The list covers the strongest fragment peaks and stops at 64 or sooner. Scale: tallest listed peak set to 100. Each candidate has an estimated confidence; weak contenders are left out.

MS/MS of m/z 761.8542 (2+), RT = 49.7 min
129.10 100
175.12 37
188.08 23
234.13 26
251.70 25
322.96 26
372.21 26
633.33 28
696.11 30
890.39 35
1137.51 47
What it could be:
* KADASSSQDSELER	about even
Precursor neutral mass: 1521.694 Da
Annotation:
129.10 100 ?
175.12 37 y1
188.08 23 ?
234.13 26 ?
251.70 25 ?
322.96 26 ?
372.21 26 ?
633.33 28 y5
696.11 30 ?
890.39 35 b9
1137.51 47 y10

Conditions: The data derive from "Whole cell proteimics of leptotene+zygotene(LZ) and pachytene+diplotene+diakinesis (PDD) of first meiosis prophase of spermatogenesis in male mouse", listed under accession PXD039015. Species of origin: Mus musculus. Proteins were proteolysed with trypsin. Fragmentation: HCD; instrument: Q Exactive Plus.